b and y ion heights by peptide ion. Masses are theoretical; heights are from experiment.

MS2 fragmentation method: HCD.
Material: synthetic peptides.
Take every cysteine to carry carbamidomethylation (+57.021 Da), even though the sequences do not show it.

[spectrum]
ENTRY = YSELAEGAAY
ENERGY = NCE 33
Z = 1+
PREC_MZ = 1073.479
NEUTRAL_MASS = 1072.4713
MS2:
182.081|148 y1; 251.103|407 b2; 253.118|247 y2; 324.155|49 y3;
380.145|999 b3; 381.177|37 y4; 493.229|481 b4; 510.219|99 y5;
564.266|284 b5; 581.257|62 y6; 693.309|111 b6; 694.341|25 y7;
750.330|173 b7; 821.368|173 b8; 892.405|49 b9

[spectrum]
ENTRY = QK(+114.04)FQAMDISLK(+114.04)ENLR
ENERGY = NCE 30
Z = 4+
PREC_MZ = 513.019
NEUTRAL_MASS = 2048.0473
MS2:
175.119|240 y1; 259.640|50 b3++; 288.203|150 y2; 323.669|40 b4++;
359.188|70 b5++; 371.204|70 b2; 387.217|390 y5++; 402.246|380 y3;
443.759|340 y6++; 482.221|80 b7++; 487.275|779 y7++; 518.272|250 b3;
531.289|999 y4; 543.817|310 y8++; 560.291|30 y13+++; 601.330|420 y9++;
646.331|110 b4; 666.851|200 y10++; 702.369|140 y11++; 717.368|290 b5;
773.426|889 y5; 886.510|400 y6; 963.435|70 b7; 973.543|879 y7;
1086.627|60 y8; 1201.654|100 y9

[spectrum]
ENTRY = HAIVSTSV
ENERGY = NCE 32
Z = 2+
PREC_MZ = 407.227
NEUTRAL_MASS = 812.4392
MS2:
118.086|669 y1; 205.118|589 y2; 209.103|999 b2; 254.648|10 b5++;
306.166|10 y3; 322.187|869 b3; 421.256|679 b4; 508.288|170 b5;
609.336|60 b6; 696.367|40 b7

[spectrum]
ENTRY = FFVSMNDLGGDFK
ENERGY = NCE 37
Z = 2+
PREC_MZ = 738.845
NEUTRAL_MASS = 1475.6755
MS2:
147.113|150 y1; 294.181|529 y2; 295.144|999 b2; 394.213|50 b3;
409.208|110 y3; 466.230|210 y4; 481.245|20 b4; 523.251|639 y5;
636.335|509 y6; 751.362|210 y7; 865.405|270 y8; 996.445|170 y9;
1083.478|569 y10; 1182.546|240 y11

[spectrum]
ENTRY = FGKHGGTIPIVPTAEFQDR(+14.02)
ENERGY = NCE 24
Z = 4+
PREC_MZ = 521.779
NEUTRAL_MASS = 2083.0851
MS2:
189.135|60 y1; 290.148|100 y4++; 299.164|20 b9+++; 304.162|70 y2;
343.174|20 b7++; 354.669|10 y5++; 399.716|270 b8++; 432.220|200 y3;
448.243|250 b9++; 489.238|999 y8++; 504.785|899 b10++; 538.772|60 y9++;
554.319|919 b11++; 579.289|380 y4; 584.294|10 b6; 602.846|20 b12++;
643.841|30 y11++; 653.369|100 b13++; 685.342|30 b7; 688.888|90 b14++;
708.331|270 y5; 753.409|100 b15++; 779.368|260 y6; 798.426|150 b8;
880.416|150 y7; 977.469|390 y8; 1008.562|70 b10; 1107.631|70 b11

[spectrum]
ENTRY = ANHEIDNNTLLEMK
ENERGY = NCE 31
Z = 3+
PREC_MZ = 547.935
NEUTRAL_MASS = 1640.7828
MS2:
147.113|320 y1; 186.087|20 b2; 278.153|589 y2; 323.146|130 b3;
340.654|40 b6++; 397.675|20 b7++; 407.196|260 y3; 452.189|310 b4;
505.220|130 b9++; 520.280|999 y4; 565.273|200 b5; 633.364|839 y5;
680.300|260 b6; 728.859|30 y12++; 734.412|310 y6; 794.343|230 b7;
848.455|70 y7; 908.386|190 b8; 1009.433|90 b9

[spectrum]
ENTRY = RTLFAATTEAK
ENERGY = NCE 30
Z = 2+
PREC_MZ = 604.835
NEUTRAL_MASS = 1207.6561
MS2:
147.113|428 y1; 218.150|785 y2; 347.193|71 y3; 448.240|71 y4;
589.346|143 b5; 660.383|214 b6; 761.430|143 b7; 838.430|71 y8;
862.478|214 b8; 991.521|999 b9; 1062.558|357 b10

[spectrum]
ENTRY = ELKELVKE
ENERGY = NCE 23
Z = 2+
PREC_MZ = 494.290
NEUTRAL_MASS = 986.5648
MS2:
148.060|603 y1; 243.134|207 b2; 276.155|980 y2; 371.229|132 b3;
373.226|358 y6++; 375.224|207 y3; 420.763|245 b7++; 429.768|999 y7++;
488.308|245 y4; 613.356|132 b5; 617.350|434 y5; 712.424|735 b6;
745.445|754 y6; 840.519|245 b7

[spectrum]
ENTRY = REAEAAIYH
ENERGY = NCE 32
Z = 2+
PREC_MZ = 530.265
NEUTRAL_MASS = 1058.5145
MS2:
156.077|999 y1; 314.656|20 b6++; 319.140|330 y2; 432.224|20 y3;
486.231|40 b4; 557.268|60 b5; 628.305|370 b6; 741.389|539 b7;
904.452|490 b8

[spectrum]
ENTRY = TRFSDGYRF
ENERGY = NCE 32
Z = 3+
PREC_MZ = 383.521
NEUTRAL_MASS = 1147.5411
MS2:
129.582|20 b2++; 166.086|350 y1; 243.129|40 y3++; 258.156|649 b2;
271.640|20 y4++; 322.187|779 y2; 405.224|280 b3; 485.251|400 y3;
492.257|230 b4; 524.254|50 y8++; 542.272|999 y4; 607.283|170 b5;
657.299|270 y5; 664.305|90 b6; 744.331|50 y6